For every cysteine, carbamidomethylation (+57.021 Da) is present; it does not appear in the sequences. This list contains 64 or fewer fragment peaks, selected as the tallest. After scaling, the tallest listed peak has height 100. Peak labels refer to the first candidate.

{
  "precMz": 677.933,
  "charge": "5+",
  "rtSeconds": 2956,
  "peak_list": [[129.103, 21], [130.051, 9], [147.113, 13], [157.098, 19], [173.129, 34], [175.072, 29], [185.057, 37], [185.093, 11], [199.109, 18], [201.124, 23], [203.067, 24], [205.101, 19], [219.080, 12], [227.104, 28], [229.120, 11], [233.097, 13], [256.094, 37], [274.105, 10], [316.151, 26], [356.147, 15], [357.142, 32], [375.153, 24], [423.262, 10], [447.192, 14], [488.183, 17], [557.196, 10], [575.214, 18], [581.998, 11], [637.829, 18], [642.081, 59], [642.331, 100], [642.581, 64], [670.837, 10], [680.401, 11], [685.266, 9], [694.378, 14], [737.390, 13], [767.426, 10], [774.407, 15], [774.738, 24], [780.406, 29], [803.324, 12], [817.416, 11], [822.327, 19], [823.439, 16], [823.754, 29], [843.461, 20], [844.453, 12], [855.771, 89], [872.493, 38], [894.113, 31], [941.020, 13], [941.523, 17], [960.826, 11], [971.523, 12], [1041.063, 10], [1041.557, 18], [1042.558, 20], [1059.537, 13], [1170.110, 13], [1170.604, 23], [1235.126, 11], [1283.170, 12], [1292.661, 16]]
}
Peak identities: 147.113 [y1]; 423.262 [y3]; 680.401 [y5]; 843.461 [y6]; 971.523 [y7]; 1042.558 [y8]; 1292.661 [y10]; 767.426 [y12++]; 872.493 [y14++]; 581.998 [y14+++]; 941.020 [y15++]; 1041.063 [y17++]; 694.378 [y17+++]; 737.390 [y18+++]; 1170.110 [y19++]; 780.406 [y19+++]; 855.771 [y21+++]; 894.113 [y22+++]; 960.826 [y24+++]; 203.067 [b2]; 274.105 [b3]; 375.153 [b4]; 129.103 [y1-H2O]; 637.829 [y10-H2O++]; 185.057 [b2-H2O]; 256.094 [b3-H2O]; 357.142 [b4-H2O]; 488.183 [b5-H2O]; 575.214 [b6-H2O]; 803.324 [b8-H2O]; 175.072 [a2]; 173.129 [int SL-CO]; 199.109 [int PE-CO]; 201.124 [int SL]; 205.101 [int TM-CO]; 219.080 [int MS]; 227.104 [int PE]; 229.120 [int LD]; 233.097 [int TM]; 316.151 [int SLD]; 356.147 [int PEE]; 447.192 [int MSLD]; 685.266 [int PEEEAE]; 941.523 [y15++ M+1]; 1041.557 [y17++ M+1]; 1170.604 [y19++ M+1]
Candidates, best first:
1) DSATMSLDPEEEAEHPIKISYAQYEKYLK | 0.99
Molecular formula: C150H229N35O52S; Explained intensity: 68%; Species: Homo sapiens; Precursor neutral mass: 3384.629 Da; Stretches of unproven order: D1-S2, S6-L7, P9-E10, A13-E14, P16-I17, K18-I19, S20-Y21, E25-K26, Y27-L28

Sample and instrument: The analysed material came from Homo sapiens. The protease here was trypsin. Fragmentation used: HCD.